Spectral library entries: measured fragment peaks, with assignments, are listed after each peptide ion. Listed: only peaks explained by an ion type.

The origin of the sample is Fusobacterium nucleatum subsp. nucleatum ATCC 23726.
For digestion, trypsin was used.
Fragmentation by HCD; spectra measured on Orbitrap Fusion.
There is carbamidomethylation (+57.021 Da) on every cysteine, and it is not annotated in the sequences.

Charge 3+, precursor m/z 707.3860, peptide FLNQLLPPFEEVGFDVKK
	233.166: 75 = a2
	243.110: 40 = internal NQ
	261.160: 46 = b2
	275.209: 17 = y2
	320.124: 12 = internal GFD
	356.195: 44 = internal LNQ
	358.180: 13 = b3-NH3
	374.275: 15 = y3
	375.200: 11 = b3
	503.255: 13 = b4
	616.353: 15 = b5
	647.842: 10 = y11++
	693.396: 28 = y6
	696.368: 100 = y12++
	729.426: 10 = b6
	792.461: 18 = y7
	921.492: 13 = y8
	1050.547: 15 = y9
	1294.667: 28 = y11
	1391.726: 42 = y12
Chance of being right: 0.99

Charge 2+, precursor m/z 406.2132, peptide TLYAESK
	129.102: 79 = y1-H2O
	130.086: 45 = y1-NH3
	136.076: 51 = Imm-Y
	147.113: 96 = y1
	173.092: 5 = internal AE-CO
	187.144: 100 = a2
	201.087: 5 = internal AE
	207.113: 12 = internal YA-CO
	215.138: 12 = b2
	216.134: 11 = y2-H2O
	234.145: 36 = y2
	235.108: 16 = internal YA
	345.180: 19 = y3-H2O
	363.190: 7 = y3
	434.224: 16 = y4
	597.288: 18 = y5
Chance of being right: 0.99